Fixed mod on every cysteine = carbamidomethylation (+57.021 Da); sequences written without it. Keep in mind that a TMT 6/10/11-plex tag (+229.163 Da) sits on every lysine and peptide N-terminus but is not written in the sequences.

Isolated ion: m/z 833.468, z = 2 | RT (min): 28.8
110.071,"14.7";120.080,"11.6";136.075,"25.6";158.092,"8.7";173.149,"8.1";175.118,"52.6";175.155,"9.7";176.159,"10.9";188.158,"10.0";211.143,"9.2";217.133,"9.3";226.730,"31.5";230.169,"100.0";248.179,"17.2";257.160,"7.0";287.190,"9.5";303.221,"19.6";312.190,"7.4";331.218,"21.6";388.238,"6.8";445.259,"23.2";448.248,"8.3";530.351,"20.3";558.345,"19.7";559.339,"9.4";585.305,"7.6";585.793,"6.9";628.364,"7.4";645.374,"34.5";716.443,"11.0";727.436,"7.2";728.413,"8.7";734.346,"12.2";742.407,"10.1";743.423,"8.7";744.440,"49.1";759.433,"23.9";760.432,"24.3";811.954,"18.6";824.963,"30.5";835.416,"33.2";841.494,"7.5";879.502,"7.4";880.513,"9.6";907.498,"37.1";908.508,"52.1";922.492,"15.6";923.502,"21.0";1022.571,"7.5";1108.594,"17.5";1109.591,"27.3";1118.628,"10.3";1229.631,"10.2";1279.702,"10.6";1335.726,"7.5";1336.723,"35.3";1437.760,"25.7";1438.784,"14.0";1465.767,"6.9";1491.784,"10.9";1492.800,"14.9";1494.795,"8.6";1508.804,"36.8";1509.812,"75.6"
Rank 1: TGGISVYPLTSSVR
Estimated probability: 99%
Chemical formula: C71[13C]4H125N18[15N]O23
Calculated monoisotopic mass: 1664.9300 Da
Share of listed intensity explained: 47%
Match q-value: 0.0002
Observed mass: 1664.921 Da
Order taken from the database: P8-T10, S11-V13
Fragment ions: 136.075 = immonium Y; 158.092 = y1-NH3+; 175.118 = y1+; 230.169 = tag ion; 257.160 = y2-NH3+; 303.221 = a1+; 312.190 = int(PLT); 331.218 = b1+; 388.238 = b2+; 445.259 = b3+; 448.248 = y4+; 530.351 = a4+; 558.345 = b4+; 559.339 = b4+ isotope; 645.374 = b5+; 716.443 = a6+; 742.407 = y7-NH3+; 743.423 = y7-NH3+ isotope; 744.440 = b6+; 759.433 = y7+; 824.963 = prec-NH3++; 879.502 = a7+; 907.498 = b7+; 922.492 = y8+; 1108.594 = y10+; 1335.726 = y13+

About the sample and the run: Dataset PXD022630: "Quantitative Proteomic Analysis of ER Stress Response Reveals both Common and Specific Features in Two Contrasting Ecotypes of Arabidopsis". This sample is of Arabidopsis thaliana origin. Sample conditions: material: whole seedlings. Enzyme: trypsin. Instrument used: Q Exactive. Fragmentation used: HCD.